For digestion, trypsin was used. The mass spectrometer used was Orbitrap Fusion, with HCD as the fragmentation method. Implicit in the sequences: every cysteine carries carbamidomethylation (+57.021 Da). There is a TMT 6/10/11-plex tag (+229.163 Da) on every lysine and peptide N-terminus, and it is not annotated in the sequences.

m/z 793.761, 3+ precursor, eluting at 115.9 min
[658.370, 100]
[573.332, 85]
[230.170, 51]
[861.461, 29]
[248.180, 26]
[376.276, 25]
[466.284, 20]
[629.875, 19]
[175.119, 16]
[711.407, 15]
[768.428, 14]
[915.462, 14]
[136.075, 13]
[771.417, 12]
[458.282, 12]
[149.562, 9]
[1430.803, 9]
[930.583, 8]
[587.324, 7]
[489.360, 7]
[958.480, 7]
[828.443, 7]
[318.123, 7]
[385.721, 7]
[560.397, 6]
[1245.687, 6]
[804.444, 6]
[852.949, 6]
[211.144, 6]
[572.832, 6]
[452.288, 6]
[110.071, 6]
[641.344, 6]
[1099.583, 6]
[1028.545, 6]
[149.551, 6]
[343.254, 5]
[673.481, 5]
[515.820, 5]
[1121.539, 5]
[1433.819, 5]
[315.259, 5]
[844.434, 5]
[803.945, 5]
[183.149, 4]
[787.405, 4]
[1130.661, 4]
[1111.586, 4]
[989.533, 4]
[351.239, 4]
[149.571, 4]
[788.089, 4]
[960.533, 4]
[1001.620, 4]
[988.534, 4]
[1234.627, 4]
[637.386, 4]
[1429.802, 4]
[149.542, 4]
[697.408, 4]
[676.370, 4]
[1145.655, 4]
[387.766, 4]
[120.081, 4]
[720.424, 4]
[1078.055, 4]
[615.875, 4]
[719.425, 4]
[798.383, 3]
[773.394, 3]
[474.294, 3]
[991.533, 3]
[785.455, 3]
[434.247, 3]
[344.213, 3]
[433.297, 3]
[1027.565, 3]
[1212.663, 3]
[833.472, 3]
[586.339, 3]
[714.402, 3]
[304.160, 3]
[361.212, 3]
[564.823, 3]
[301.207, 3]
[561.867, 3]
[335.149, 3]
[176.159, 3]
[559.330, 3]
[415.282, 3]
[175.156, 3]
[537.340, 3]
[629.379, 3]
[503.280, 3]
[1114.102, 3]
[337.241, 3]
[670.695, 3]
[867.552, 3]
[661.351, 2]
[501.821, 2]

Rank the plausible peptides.
NKTEVDLYNADPLICR, 99%

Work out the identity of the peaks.
175.119	y1
335.149	y2
658.370	y5
773.394	y6
844.434	y7
958.480	y8
1121.539	y9
1234.627	y10
344.213	b1
351.239	b2++
466.284	b4++
515.820	b5++
1145.655	b6
573.332	b6++
629.875	b7++
711.407	b8++
768.428	b9++
803.945	b10++
861.461	b11++
318.123	y2-NH3
641.344	y5-NH3
564.823	b6-NH3++
852.949	b11-NH3++
673.481	a2
788.089	precursor-NH3+++
183.149	int(PL-CO)
211.144	int(PL)
136.075	imm Y
230.170	whole tag
804.444	b10++ 13C

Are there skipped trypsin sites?
1, on the C-terminal side of K2.

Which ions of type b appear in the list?
b1, b2, b4, b5, b6, b7, b8, b9, b10 and b11.

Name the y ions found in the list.
y1, y2, y5, y6, y7, y8, y9 and y10.

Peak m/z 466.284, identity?
The peak at m/z 466.284 comes from b4++, that is, the first 4 residues (NKTE), charge 2+.